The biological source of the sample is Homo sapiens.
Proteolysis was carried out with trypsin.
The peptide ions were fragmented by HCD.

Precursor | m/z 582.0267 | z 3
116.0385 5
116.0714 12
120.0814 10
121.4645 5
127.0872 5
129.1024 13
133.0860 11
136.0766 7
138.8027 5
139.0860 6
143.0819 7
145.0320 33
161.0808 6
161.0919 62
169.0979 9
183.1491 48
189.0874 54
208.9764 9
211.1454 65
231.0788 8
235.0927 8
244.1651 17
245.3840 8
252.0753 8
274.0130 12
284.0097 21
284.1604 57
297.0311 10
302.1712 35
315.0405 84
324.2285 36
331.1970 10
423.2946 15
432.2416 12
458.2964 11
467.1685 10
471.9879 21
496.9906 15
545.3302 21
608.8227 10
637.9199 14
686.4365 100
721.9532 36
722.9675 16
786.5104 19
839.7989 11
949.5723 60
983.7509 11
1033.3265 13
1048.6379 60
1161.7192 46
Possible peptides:
#1 TSLAPIIVYIKITSPK 99%
Mods: none
Elemental formula: C83H142N18O22
Calculated monoisotopic mass: 1743.0546 Da
Matched intensity: 66%
Cleavages seen: 11 of 15
Protein match: Voltage-dependent L-type calcium channel subunit beta-1 (CACNB1, Q02641)
Location: 335-350
Species: Homo sapiens
Measured neutral mass: 1743.058 Da
Ion assignments: 244.1651 [y2], 331.1970 [y3], 432.2416 [y4], 545.3302 [y5], 786.5104 [y7], 949.5723 [y8], 1048.6379 [y9], 1161.7192 [y10], 686.4365 [y12^2], 721.9532 [y13^2], 189.0874 [b2], 302.1712 [b3], 129.1024 [y1-H2O], 284.1604 [b3-H2O], 161.0919 [a2], 169.0979 [internal-AP], 183.1491 [internal-PI-CO], 211.1454 [internal-PI], 324.2285 [internal-PII], 423.2946 [internal-PIIV], 136.0766 [Y immonium]